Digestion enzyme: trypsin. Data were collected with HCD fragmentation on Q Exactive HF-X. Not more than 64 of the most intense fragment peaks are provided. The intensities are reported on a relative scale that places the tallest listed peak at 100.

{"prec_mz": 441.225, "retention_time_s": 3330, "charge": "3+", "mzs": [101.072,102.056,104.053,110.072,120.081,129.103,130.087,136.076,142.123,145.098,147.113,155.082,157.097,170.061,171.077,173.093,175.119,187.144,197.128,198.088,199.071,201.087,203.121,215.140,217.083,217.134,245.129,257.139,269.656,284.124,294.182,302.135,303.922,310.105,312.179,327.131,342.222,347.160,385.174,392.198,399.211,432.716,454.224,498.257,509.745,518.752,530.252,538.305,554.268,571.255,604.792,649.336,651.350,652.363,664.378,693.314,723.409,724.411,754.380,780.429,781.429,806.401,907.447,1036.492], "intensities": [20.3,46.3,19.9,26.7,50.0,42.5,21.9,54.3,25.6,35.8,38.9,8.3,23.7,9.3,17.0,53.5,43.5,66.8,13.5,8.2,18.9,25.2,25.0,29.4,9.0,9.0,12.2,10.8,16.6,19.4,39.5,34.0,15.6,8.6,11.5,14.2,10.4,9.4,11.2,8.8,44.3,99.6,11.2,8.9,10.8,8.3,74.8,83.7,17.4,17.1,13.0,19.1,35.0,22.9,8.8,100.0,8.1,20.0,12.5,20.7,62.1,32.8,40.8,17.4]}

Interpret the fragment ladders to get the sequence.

The neutral mass is 1320.653 Da for the 3+ precursor at m/z 441.225.

y series read C-terminus first; origin at water plus a proton (19.018):
y1 175.119: +156.101 = R
y2 312.179: +137.060 = H
y3 399.211: +87.032 = S
y4 530.252: +131.041 = M
y5 693.314: +163.062 = Y
y6 806.401: +113.087 = L/I
y7 907.447: +101.046 = T
y8 1036.492: +129.045 = E
From the last y ion to the whole peptide (MH+): 285.17 = a gap of unknown composition

Putting the steps together: <285.17>ETLYMSHR. This is not a full sequence. I and L are not distinguished.

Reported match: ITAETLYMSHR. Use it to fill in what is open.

285.17 = ITA (calculated 285.169)
Peptide mass: 1320.650 Da (calculated).

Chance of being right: 0.99
Matched peaks:
m/z 102.056: imm E
m/z 104.053: imm M
m/z 110.072: imm H
m/z 136.076: imm Y
m/z 175.119: y1
m/z 187.144: a2
m/z 197.128: b2-H2O
m/z 215.140: b2
m/z 284.124: int. TAE-H2O
m/z 302.135: int. TAE
m/z 312.179: y2
m/z 347.160: y5²⁺
m/z 399.211: y3
m/z 454.224: y7²⁺
m/z 498.257: b5-H2O
m/z 509.745: y8-H2O²⁺
m/z 518.752: y8²⁺
m/z 530.252: y4
m/z 554.268: y9²⁺
m/z 604.792: y10²⁺
m/z 693.314: y5
m/z 806.401: y6
m/z 907.447: y7
m/z 1036.492: y8